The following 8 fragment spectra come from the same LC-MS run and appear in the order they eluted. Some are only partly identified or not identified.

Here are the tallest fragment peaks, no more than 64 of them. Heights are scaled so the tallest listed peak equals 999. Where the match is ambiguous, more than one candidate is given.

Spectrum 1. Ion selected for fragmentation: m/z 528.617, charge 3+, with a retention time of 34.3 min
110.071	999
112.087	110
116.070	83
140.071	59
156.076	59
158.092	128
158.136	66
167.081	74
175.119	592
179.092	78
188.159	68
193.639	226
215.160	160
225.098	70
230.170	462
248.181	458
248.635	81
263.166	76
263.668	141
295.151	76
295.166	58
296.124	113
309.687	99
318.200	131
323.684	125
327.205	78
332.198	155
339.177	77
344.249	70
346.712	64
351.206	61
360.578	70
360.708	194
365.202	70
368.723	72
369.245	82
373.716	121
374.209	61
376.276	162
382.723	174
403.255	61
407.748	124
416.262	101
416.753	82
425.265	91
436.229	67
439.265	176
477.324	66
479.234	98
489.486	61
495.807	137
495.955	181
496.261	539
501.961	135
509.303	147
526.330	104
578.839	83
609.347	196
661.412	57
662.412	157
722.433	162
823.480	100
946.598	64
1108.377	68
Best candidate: [TMT6plex]-RAS[Phospho]HTLLPSHR, 99%
Elemental formula: C62[13C]4H112N22[15N]O20P | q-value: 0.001 | Protein: Apoptotic chromatin condensation inducer in the nucleus (ACIN1, Q9UKV3) | Taxon: Homo sapiens
Explained peaks:
110.071	999	imm. H
112.087	110	imm. R-17
116.070	83	none
140.071	59	none
156.076	59	none
158.092	128	y1-17
158.136	66	none
167.081	74	none
175.119	592	y1
179.092	78	none
188.159	68	none
193.639	226	b1^2
215.160	160	none
225.098	70	internal SH
230.170	462	intact tag
248.181	458	none
248.635	81	y4^2
263.166	76	none
263.668	141	b3-98^2
295.151	76	y2-17
295.166	58	none
296.124	113	none
309.687	99	none
318.200	131	none
323.684	125	none
327.205	78	none
332.198	155	b4-98^2
339.177	77	none
344.249	70	none
346.712	64	none
351.206	61	none
360.578	70	none
360.708	194	none
365.202	70	none
368.723	72	none
369.245	82	none
373.716	121	none
374.209	61	none
376.276	162	none
382.723	174	b5-98^2
403.255	61	none
407.748	124	none
416.262	101	none
416.753	82	none
425.265	91	none
436.229	67	none
439.265	176	b6-98^2
477.324	66	none
479.234	98	y4-17
489.486	61	none
495.807	137	b7-98^2
495.955	181	precursor-98^3
496.261	539	y4
501.961	135	none
509.303	147	none
526.330	104	b3-98
578.839	83	none
609.347	196	y5
661.412	57	none
662.412	157	none
722.433	162	y6
823.480	100	y7
946.598	64	none
1108.377	68	none

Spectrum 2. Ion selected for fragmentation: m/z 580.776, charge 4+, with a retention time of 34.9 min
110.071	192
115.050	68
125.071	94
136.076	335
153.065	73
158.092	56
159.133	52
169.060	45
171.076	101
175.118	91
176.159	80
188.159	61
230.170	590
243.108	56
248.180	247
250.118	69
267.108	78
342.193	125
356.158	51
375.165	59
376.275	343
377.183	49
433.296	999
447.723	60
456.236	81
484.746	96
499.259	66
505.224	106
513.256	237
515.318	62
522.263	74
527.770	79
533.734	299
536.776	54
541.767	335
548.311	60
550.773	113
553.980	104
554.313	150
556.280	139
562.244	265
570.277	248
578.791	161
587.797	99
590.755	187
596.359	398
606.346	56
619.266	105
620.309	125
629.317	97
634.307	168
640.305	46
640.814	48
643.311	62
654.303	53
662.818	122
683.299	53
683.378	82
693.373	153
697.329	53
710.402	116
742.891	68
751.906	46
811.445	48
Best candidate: [TMT6plex]-GNRGS[Phospho]GGGGGGGGQGSTNYGK[TMT6plex], 99%
Elemental formula: C84[13C]8H149N30[15N]2O36P | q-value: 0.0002 | Protein: Isoform 3 of Heterogeneous nuclear ribonucleoprotein A/B (HNRNPAB, Q99729-3) | Taxon: Homo sapiens
Explained peaks:
110.071	192	none
115.050	68	internal GG
125.071	94	none
136.076	335	imm. Y
153.065	73	none
158.092	56	none
159.133	52	none
169.060	45	none
171.076	101	none
175.118	91	none
176.159	80	none
188.159	61	none
230.170	590	intact tag
243.108	56	internal GGQ
248.180	247	none
250.118	69	none
267.108	78	none
342.193	125	b5-98^2
356.158	51	none
375.165	59	none
376.275	343	y1
377.183	49	none
433.296	999	y2
447.723	60	none
456.236	81	b9-98^2
484.746	96	b10-98^2
499.259	66	none
505.224	106	b9^2
513.256	237	b11-98^2
515.318	62	none
522.263	74	none
527.770	79	none
533.734	299	b10^2
536.776	54	none
541.767	335	b12-98^2
548.311	60	none
550.773	113	none
553.980	104	none
554.313	150	none
556.280	139	precursor-98^4
562.244	265	b11^2
570.277	248	b13-98^2
578.791	161	none
587.797	99	none
590.755	187	b12^2
596.359	398	y3
606.346	56	none
619.266	105	b13^2
620.309	125	none
629.317	97	none
634.307	168	b14-98^2
640.305	46	none
640.814	48	none
643.311	62	none
654.303	53	none
662.818	122	b15-98^2
683.299	53	b14^2
683.378	82	b5-98
693.373	153	y4-17
697.329	53	none
710.402	116	y4
742.891	68	none
751.906	46	none
811.445	48	y5

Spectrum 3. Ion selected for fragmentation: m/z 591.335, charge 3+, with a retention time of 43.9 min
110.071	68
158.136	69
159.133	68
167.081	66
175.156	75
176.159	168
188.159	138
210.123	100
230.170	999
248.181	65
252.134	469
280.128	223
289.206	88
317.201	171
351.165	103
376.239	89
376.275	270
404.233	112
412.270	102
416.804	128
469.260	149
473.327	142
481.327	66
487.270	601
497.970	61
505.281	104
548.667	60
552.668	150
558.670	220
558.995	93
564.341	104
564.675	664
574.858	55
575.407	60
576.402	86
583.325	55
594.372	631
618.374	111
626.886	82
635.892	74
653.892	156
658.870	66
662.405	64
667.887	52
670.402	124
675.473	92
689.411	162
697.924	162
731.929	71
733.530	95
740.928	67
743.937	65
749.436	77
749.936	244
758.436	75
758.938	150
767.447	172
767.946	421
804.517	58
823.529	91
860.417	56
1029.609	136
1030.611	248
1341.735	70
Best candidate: [TMT6plex]-SST[Phospho]PEEVK[TMT6plex]K[TMT6plex], 90%
Elemental formula: C66[13C]12H134N14[15N]3O26P | Protein: Cofilin-1 (CFL1, P23528) | Taxon: Homo sapiens
Explained peaks:
110.071	68	none
158.136	69	none
159.133	68	none
167.081	66	none
175.156	75	none
176.159	168	none
188.159	138	none
210.123	100	none
230.170	999	intact tag
248.181	65	none
252.134	469	none
280.128	223	none
289.206	88	a1
317.201	171	b1
351.165	103	none
376.239	89	a2
376.275	270	y1
404.233	112	b2
412.270	102	none
416.804	128	y3^2
469.260	149	none
473.327	142	none
481.327	66	y4^2
487.270	601	b3-98
497.970	61	none
505.281	104	none
548.667	60	none
552.668	150	none
558.670	220	precursor-98^3
558.995	93	none
564.341	104	none
564.675	664	none
574.858	55	none
575.407	60	none
576.402	86	none
583.325	55	none
594.372	631	y6^2
618.374	111	none
626.886	82	none
635.892	74	y7-98^2
653.892	156	none
658.870	66	none
662.405	64	none
667.887	52	none
670.402	124	none
675.473	92	none
689.411	162	none
697.924	162	none
731.929	71	none
733.530	95	y2
740.928	67	none
743.937	65	none
749.436	77	none
749.936	244	none
758.436	75	none
758.938	150	none
767.447	172	none
767.946	421	none
804.517	58	none
823.529	91	none
860.417	56	none
1029.609	136	none
1030.611	248	none
1341.735	70	none

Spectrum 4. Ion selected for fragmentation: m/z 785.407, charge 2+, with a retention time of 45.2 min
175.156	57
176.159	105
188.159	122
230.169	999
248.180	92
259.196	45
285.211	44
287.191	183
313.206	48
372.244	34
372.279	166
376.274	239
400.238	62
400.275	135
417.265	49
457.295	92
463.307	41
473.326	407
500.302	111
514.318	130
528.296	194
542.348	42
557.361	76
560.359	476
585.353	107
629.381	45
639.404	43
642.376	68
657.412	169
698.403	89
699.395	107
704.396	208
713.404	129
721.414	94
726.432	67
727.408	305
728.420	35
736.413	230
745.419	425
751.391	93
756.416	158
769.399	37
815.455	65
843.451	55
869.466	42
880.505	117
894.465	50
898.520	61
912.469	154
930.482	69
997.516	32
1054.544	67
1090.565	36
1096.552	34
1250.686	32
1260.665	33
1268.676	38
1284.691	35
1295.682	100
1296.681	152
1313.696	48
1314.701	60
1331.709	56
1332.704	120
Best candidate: [TMT6plex]-GLGGAGGGSS[Phospho]PSK[TMT6plex], 99%
Elemental formula: C57[13C]8H111N16[15N]2O24P | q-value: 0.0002 | Protein: KICSTOR complex protein SZT2 (SZT2, Q5T011) | Taxon: Homo sapiens
Explained peaks:
175.156	57	none
176.159	105	none
188.159	122	none
230.169	999	intact tag
248.180	92	none
259.196	45	a1
285.211	44	none
287.191	183	b1
313.206	48	none
372.244	34	none
372.279	166	a2
376.274	239	y1
400.238	62	none
400.275	135	b2
417.265	49	none
457.295	92	b3
463.307	41	y2
473.326	407	none
500.302	111	none
514.318	130	b4
528.296	194	none
542.348	42	y3-18
557.361	76	a5
560.359	476	y3
585.353	107	b5
629.381	45	y4-98
639.404	43	none
642.376	68	b6
657.412	169	none
698.403	89	none
699.395	107	b7
704.396	208	none
713.404	129	none
721.414	94	none
726.432	67	none
727.408	305	none
728.420	35	a8
736.413	230	precursor-98^2
745.419	425	none
751.391	93	none
756.416	158	b8
769.399	37	none
815.455	65	a9
843.451	55	b9
869.466	42	none
880.505	117	none
894.465	50	none
898.520	61	none
912.469	154	b10-98
930.482	69	none
997.516	32	none
1054.544	67	none
1090.565	36	none
1096.552	34	b12-98
1250.686	32	none
1260.665	33	none
1268.676	38	none
1284.691	35	none
1295.682	100	none
1296.681	152	none
1313.696	48	none
1314.701	60	none
1331.709	56	none
1332.704	120	none

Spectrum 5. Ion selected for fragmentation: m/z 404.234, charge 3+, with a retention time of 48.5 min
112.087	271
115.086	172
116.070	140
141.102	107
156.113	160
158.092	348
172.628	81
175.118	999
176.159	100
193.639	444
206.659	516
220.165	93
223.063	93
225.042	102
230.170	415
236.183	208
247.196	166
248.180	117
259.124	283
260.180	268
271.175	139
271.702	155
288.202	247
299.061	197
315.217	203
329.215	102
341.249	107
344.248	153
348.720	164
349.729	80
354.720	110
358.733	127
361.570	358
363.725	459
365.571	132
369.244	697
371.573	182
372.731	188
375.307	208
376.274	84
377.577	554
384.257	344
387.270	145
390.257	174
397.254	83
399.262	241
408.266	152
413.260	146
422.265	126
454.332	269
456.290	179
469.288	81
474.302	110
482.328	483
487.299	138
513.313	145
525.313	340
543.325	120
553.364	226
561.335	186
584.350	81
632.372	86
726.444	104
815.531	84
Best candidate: [TMT6plex]-RLASS[Phospho]VLR, 85%; [TMT6plex]-RLAS[Phospho]SVLR, 10%
Elemental formula: C46[13C]4H93N15[15N]O16P | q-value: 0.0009 | Protein: Large ribosomal subunit protein eL19 (RPL19, P84098) | Taxon: Homo sapiens
Explained peaks (first sequence):
112.087	271	imm. R-17
115.086	172	none
116.070	140	none
141.102	107	none
156.113	160	none
158.092	348	y1-17
172.628	81	none
175.118	999	y1
176.159	100	none
193.639	444	b1^2
206.659	516	none
220.165	93	none
223.063	93	none
225.042	102	none
230.170	415	intact tag
236.183	208	none
247.196	166	none
248.180	117	none
259.124	283	none
260.180	268	none
271.175	139	y2-17
271.702	155	none
288.202	247	y2
299.061	197	none
315.217	203	none
329.215	102	b4^2
341.249	107	none
344.248	153	none
348.720	164	none
349.729	80	none
354.720	110	none
358.733	127	none
361.570	358	none
363.725	459	b5-98^2
365.571	132	none
369.244	697	none
371.573	182	precursor-98^3
372.731	188	none
375.307	208	none
376.274	84	none
377.577	554	none
384.257	344	none
387.270	145	y3
390.257	174	none
397.254	83	none
399.262	241	none
408.266	152	none
413.260	146	b6-98^2
422.265	126	none
454.332	269	none
456.290	179	y4-98
469.288	81	none
474.302	110	none
482.328	483	b2-17
487.299	138	none
513.313	145	none
525.313	340	none
543.325	120	y5-98
553.364	226	b3-17
561.335	186	none
584.350	81	none
632.372	86	none
726.444	104	b5-98
815.531	84	none

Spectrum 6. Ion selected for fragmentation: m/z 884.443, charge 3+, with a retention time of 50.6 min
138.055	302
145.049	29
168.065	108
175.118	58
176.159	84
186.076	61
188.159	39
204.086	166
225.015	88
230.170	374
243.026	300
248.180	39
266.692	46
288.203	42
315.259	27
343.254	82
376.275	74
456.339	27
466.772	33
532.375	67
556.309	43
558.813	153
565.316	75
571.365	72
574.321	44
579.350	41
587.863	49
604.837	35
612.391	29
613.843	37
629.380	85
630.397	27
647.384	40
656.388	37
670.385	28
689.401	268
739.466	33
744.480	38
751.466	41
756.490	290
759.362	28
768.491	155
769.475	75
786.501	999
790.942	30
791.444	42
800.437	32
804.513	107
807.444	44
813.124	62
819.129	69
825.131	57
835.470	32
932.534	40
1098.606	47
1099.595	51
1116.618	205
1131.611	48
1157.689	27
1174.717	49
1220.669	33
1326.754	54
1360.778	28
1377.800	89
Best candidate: [TMT6plex]-TS[Phospho]SK[TMT6plex]ESS[Phospho]PIPSPTSDRK[TMT6plex], 20%; [TMT6plex]-TSSK[TMT6plex]ES[Phospho]S[Phospho]PIPSPTSDRK[TMT6plex], 15%; [TMT6plex]-TSS[Phospho]K[TMT6plex]ESS[Phospho]PIPSPTSDRK[TMT6plex], 15%; [TMT6plex]-T[Phospho]SSK[TMT6plex]ESS[Phospho]PIPSPTSDRK[TMT6plex], 10%
Explained peaks (first sequence):
138.055	302	none
145.049	29	none
168.065	108	none
175.118	58	none
176.159	84	none
186.076	61	none
188.159	39	none
204.086	166	none
225.015	88	none
230.170	374	intact tag
243.026	300	none
248.180	39	none
266.692	46	y2^2
288.203	42	none
315.259	27	none
343.254	82	none
376.275	74	y1
456.339	27	none
466.772	33	y6^2
532.375	67	y2
556.309	43	none
558.813	153	y8^2
565.316	75	none
571.365	72	none
574.321	44	none
579.350	41	none
587.863	49	none
604.837	35	none
612.391	29	none
613.843	37	none
629.380	85	none
630.397	27	none
647.384	40	none
656.388	37	none
670.385	28	none
689.401	268	none
739.466	33	none
744.480	38	none
751.466	41	none
756.490	290	none
759.362	28	none
768.491	155	none
769.475	75	none
786.501	999	none
790.942	30	none
791.444	42	none
800.437	32	none
804.513	107	none
807.444	44	none
813.124	62	none
819.129	69	none
825.131	57	none
835.470	32	none
932.534	40	y6
1098.606	47	y8-18
1099.595	51	y8-17
1116.618	205	y8
1131.611	48	none
1157.689	27	none
1174.717	49	none
1220.669	33	none
1326.754	54	y10
1360.778	28	none
1377.800	89	none

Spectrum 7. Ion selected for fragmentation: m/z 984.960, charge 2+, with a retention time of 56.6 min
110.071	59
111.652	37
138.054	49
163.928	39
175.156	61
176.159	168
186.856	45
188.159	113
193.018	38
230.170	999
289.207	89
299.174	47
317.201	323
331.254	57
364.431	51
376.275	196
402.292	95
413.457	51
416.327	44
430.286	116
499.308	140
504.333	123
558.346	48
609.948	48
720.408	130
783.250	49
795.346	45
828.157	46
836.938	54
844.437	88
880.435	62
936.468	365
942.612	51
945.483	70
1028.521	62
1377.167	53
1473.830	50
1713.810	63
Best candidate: [TMT6plex]-SLS[Phospho]SGSNFC[Carbamidomethyl]SEQK[TMT6plex], 80%; [TMT6plex]-SLSS[Phospho]GSNFC[Carbamidomethyl]SEQK[TMT6plex], 10%; [TMT6plex]-SLSSGS[Phospho]NFC[Carbamidomethyl]SEQK[TMT6plex], 5%
Protein: Methyl-CpG-binding domain protein 4 (MBD4, O95243) | Taxon: Homo sapiens
Explained peaks (first sequence):
110.071	59	none
111.652	37	none
138.054	49	none
163.928	39	none
175.156	61	none
176.159	168	none
186.856	45	none
188.159	113	none
193.018	38	none
230.170	999	intact tag
289.207	89	a1
299.174	47	none
317.201	323	b1
331.254	57	none
364.431	51	none
376.275	196	y1
402.292	95	a2
413.457	51	none
416.327	44	none
430.286	116	b2
499.308	140	b3-98
504.333	123	y2
558.346	48	none
609.948	48	none
720.408	130	y4
783.250	49	none
795.346	45	none
828.157	46	none
836.938	54	none
844.437	88	b7-98
880.435	62	y5
936.468	365	none
942.612	51	none
945.483	70	none
1028.521	62	none
1377.167	53	none
1473.830	50	none
1713.810	63	none

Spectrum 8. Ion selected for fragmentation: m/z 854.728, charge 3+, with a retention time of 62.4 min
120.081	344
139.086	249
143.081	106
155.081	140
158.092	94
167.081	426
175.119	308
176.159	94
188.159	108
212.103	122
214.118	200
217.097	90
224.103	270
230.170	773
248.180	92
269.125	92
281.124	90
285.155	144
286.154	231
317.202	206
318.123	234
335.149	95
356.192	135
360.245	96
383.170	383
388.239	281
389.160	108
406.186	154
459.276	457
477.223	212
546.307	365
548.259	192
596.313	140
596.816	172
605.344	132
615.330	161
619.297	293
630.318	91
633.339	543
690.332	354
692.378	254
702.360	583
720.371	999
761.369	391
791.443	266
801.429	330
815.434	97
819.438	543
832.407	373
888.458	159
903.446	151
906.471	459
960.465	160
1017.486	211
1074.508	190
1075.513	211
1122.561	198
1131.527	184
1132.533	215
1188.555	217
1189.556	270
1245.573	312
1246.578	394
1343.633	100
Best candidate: [TMT6plex]-SAASSSVSFS[Phospho]PGGGGGGAAAAAAAAC[Carbamidomethyl]R, 98%
Elemental formula: C98[13C]4H166N32[15N]O40PS | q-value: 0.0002 | Protein: Myb/SANT-like DNA-binding domain-containing protein 2 (MSANTD2, Q6P1R3) | Taxon: Homo sapiens
Explained peaks:
120.081	344	imm. F
139.086	249	none
143.081	106	internal AA
155.081	140	internal PG
158.092	94	y1-17
167.081	426	none
175.119	308	y1
176.159	94	none
188.159	108	none
212.103	122	internal PGG
214.118	200	internal AAA
217.097	90	none
224.103	270	none
230.170	773	intact tag
248.180	92	none
269.125	92	internal PGGG
281.124	90	none
285.155	144	internal AAAA
286.154	231	none
317.202	206	b1
318.123	234	y2-17
335.149	95	y2
356.192	135	none
360.245	96	a2
383.170	383	none
388.239	281	b2
389.160	108	y3-17
406.186	154	y3
459.276	457	b3
477.223	212	y4
546.307	365	b4
548.259	192	y5
596.313	140	none
596.816	172	none
605.344	132	a5
615.330	161	b5-18
619.297	293	y6
630.318	91	none
633.339	543	b5
690.332	354	y7
692.378	254	a6
702.360	583	b6-18
720.371	999	b6
761.369	391	y8
791.443	266	a7
801.429	330	b7-18
815.434	97	none
819.438	543	b7
832.407	373	y9
888.458	159	b8-18
903.446	151	y10
906.471	459	b8
960.465	160	y11
1017.486	211	y12
1074.508	190	y13
1075.513	211	y13 isotope
1122.561	198	b10-98
1131.527	184	y14
1132.533	215	y14 isotope
1188.555	217	y15
1189.556	270	y15 isotope
1245.573	312	y16
1246.578	394	y16 isotope
1343.633	100	none

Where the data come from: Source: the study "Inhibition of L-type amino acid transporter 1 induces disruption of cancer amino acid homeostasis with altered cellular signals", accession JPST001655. The sample was taken from Homo sapiens. Protein cleavage by trypsin. Note that the instrument was Q Exactive.